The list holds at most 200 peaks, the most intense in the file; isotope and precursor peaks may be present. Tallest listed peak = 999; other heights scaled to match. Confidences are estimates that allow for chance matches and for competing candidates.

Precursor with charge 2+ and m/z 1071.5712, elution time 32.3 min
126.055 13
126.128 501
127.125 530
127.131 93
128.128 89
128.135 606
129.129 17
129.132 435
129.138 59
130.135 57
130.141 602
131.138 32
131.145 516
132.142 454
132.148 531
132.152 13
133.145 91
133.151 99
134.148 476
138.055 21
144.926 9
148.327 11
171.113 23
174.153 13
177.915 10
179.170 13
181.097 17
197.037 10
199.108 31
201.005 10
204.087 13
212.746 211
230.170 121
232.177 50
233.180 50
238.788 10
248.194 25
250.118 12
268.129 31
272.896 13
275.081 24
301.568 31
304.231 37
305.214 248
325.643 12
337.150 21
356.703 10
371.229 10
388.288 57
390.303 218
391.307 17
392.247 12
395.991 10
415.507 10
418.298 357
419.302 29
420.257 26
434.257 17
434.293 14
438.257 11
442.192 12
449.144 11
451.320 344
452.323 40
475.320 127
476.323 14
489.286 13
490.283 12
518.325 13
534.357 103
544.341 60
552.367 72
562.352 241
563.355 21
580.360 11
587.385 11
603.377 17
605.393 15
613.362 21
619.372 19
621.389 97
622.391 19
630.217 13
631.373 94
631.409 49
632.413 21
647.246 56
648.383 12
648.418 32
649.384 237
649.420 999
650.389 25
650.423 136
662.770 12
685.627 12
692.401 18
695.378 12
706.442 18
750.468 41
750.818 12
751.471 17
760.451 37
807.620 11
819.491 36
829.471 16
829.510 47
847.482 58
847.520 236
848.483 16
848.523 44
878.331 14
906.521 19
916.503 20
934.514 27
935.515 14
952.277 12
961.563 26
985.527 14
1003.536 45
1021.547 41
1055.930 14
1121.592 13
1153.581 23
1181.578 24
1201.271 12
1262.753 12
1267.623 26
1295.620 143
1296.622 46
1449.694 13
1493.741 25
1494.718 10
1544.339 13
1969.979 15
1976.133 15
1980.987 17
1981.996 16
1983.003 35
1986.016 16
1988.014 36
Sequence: [TMTpro]-LGSSPTSSC[Carbamidomethyl]NPTPTK[TMTpro] (almost certain)
Elemental formula: C78[13C]14H154N20[15N]4O31S | Monoisotopic mass: 2141.1284 Da | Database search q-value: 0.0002 | Species: Rattus norvegicus
Peak labels: [(451.320, "y1"), (552.367, "y2"), (649.420, "y3"), (750.468, "y4"), (847.520, "y5"), (961.563, "y6"), (1121.592, "y7"), (418.298, "b1"), (475.320, "b2"), (562.352, "b3"), (649.384, "b4"), (847.482, "b6"), (934.514, "b7"), (1021.547, "b8"), (1181.578, "b9"), (1295.620, "b10"), (434.293, "y1-NH3"), (631.409, "y3-H2O"), (829.510, "y5-H2O"), (544.341, "b3-H2O"), (631.373, "b4-H2O"), (829.471, "b6-H2O"), (916.503, "b7-H2O"), (1003.536, "b8-H2O"), (390.303, "a1"), (534.357, "a3"), (621.389, "a4"), (819.491, "a6"), (906.521, "a7"), (1153.581, "a9"), (1267.623, "a10"), (171.113, "internal PT-CO"), (181.097, "internal PT-H2O"), (199.108, "internal PT"), (275.081, "internal C[Carbamidomethyl]N"), (449.144, "internal SSC[Carbamidomethyl]N"), (647.246, "internal PTSSC[Carbamidomethyl]N"), (305.214, "cleaved tag"), (126.128, "tag reporter"), (127.125, "tag reporter"), (127.131, "tag reporter"), (128.128, "tag reporter"), (128.135, "tag reporter"), (129.129, "tag reporter"), (129.132, "tag reporter"), (129.138, "tag reporter"), (130.135, "tag reporter"), (130.141, "tag reporter"), (131.138, "tag reporter"), (131.145, "tag reporter"), (132.142, "tag reporter"), (132.148, "tag reporter"), (132.152, "tag reporter"), (133.145, "tag reporter"), (133.151, "tag reporter"), (134.148, "tag reporter"), (391.307, "a1 isotope"), (419.302, "b1 isotope"), (452.323, "y1 isotope"), (476.323, "b2 isotope"), (563.355, "b3 isotope"), (622.391, "a4 isotope"), (632.413, "y3-H2O isotope"), (650.389, "b4 isotope"), (650.423, "y3 isotope"), (751.471, "y4 isotope"), (848.483, "b6 isotope"), (848.523, "y5 isotope"), (935.515, "b7 isotope"), (1296.622, "b10 isotope")]

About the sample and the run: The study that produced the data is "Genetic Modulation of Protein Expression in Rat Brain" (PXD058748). In terms of species, the sample is from Rattus norvegicus. Proteins were cut into peptides with trypsin. The fragmentation method was HCD, and the measurements were made on Orbitrap Fusion.